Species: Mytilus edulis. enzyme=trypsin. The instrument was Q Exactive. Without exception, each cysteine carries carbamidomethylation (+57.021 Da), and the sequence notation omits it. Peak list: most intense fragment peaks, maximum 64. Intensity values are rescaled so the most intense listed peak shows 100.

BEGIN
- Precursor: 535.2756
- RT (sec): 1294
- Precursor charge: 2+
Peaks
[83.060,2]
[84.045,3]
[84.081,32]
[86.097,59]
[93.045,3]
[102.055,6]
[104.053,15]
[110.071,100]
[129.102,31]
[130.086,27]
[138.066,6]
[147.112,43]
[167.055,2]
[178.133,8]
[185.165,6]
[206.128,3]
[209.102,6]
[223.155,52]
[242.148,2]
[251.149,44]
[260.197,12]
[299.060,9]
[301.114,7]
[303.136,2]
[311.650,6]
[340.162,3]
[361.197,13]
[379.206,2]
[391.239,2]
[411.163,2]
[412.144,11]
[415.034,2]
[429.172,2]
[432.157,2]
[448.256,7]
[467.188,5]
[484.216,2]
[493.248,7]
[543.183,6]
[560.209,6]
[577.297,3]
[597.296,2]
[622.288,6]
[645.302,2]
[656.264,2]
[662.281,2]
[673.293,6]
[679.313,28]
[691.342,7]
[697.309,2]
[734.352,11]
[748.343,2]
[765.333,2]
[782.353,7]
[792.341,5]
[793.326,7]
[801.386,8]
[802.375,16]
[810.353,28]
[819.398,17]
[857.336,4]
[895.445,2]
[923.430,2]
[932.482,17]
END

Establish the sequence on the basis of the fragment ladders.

With m/z 535.2756 and charge 2+, the precursor has a neutral mass of 1068.537 Da.

Stepping through the y ions from the C-terminus, beginning from water plus a proton (19.018):
y1 147.112: +128.094 = K
y2 260.197: +113.085 = L/I
y3 391.239: +131.042 = M
y4 448.256: +57.017 = G
y5 577.297: +129.041 = E
y6 691.342: +114.045 = N
y7 819.398: +128.056 = Q
y8 932.482: +113.084 = L/I
From the last y ion to the whole peptide (MH+): 137.06 = H

b ladder, starting at 1.007 for a proton, read from the N-terminus:
b2 251.149: +250.142 = a gap (could be H + L/I, in either order)
b3 379.206: +128.057 = Q
b4 493.248: +114.042 = N
b5 622.288: +129.040 = E
b6 679.313: +57.025 = G
b7 810.353: +131.040 = M
b8 923.430: +113.077 = L/I
From the last b ion up to MH+ less water: 128.10 = K

matched_peptide = HLQNEGMIK; calculated_mass = 1068.539 Da. Telling L from I takes more than these masses.

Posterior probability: 99%
Fragment matches: 84.045: E-H2O immonium, 84.081: K-NH3 immonium, 86.097: L/I immonium, 102.055: E immonium, 104.053: M immonium, 110.071: H immonium, 129.102: y1-H2O, 130.086: y1-NH3, 147.112: y1, 223.155: a2, 242.148: int LQ, 251.149: b2, 260.197: y2, 301.114: int NEG, 303.136: b5-NH3²⁺, 311.650: b5²⁺, 340.162: b6²⁺, 361.197: b3-H2O, 379.206: b3, 391.239: y3, 429.172: int QNEG, 448.256: y4, 493.248: b4, 577.297: y5, 622.288: b5, 662.281: b6-NH3, 679.313: b6, 691.342: y6, 782.353: a7, 792.341: b7-H2O, 793.326: b7-NH3, 801.386: y7-H2O, 802.375: y7-NH3, 810.353: b7, 819.398: y7, 895.445: a8, 923.430: b8, 932.482: y8